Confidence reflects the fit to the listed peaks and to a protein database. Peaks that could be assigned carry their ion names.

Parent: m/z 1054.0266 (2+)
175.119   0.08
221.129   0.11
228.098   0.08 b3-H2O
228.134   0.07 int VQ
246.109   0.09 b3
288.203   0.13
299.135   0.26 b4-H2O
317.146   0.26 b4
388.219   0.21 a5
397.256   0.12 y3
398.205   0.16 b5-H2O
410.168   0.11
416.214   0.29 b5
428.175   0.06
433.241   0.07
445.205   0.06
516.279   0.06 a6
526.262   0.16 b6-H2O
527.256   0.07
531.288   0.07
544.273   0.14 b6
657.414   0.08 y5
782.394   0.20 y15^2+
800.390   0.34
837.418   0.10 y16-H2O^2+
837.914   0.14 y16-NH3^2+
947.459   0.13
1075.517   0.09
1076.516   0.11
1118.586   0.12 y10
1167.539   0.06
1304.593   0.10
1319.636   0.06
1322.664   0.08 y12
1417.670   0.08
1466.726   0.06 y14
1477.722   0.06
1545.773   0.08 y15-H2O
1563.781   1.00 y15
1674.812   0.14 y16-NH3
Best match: TGSAVQPGSGFSGTTDFIHLK (confidence 0.99)
Theoretical neutral mass: 2106.0382 Da | Precursor error: +0.2 ppm | Cleavages seen: 9 of 20 | From protein: Probable JmjC domain-containing histone demethylation protein 2C (Jmjd1c, Q69ZK6) | Location: 1274-1294 | Protein's organism: Mus musculus | Order not fixed by the main ion series: T1-S3, G8-S9, G10-F11, S12-D16, F17-I18, H19-K21
Likely co-fragmented peptide: TFSGSVSHLGESNSYQGTGSVQFPGDQDLR/3 at m/z 1053.15, with y1 175.119, y2 288.203, y4 531.288, y7 800.390, y8 947.459, y9 1075.517

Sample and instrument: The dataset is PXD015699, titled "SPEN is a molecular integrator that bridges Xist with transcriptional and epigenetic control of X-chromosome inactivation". organism=Mus musculus. Experimental condition: material: nuclear extract; extract: GFP-trap immunoprecipitate. Proteolytic enzyme: trypsin. Run on Q Exactive HF-X, fragmented with HCD.